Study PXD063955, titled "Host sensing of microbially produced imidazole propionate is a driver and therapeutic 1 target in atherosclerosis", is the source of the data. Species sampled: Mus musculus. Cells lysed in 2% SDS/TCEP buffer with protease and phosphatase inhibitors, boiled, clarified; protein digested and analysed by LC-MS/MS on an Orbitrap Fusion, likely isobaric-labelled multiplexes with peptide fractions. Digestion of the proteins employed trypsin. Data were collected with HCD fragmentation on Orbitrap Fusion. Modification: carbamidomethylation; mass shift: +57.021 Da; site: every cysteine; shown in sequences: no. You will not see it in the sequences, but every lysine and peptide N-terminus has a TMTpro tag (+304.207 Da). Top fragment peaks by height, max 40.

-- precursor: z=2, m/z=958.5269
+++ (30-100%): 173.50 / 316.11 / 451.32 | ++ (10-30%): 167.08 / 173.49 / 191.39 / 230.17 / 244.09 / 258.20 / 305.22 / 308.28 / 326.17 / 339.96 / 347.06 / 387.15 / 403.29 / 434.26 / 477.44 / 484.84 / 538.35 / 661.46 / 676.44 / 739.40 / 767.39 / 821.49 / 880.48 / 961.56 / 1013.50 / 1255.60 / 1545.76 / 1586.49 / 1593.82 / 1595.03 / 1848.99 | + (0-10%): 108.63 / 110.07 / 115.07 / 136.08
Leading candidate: EEGFLSQCPIK - high
Mods: only the fixed ones | Calculated monoisotopic mass: 1915.0370 Da | Mass error: +1.2 ppm | Cleavages seen: 6 of 10 | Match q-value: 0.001 | Protein: Ectonucleotide pyrophosphatase/phosphodiesterase family member 1 (Enpp1, P06802) | Residues: 589-599 | Measured neutral mass: 1915.039 Da
Annotation: 451.32 = y1, 767.39 = b4, 305.22 = whole tag, 821.49 = y4, 880.48 = b5, 661.46 = y3, 1255.60 = b8, 434.26 = b1, 739.40 = a4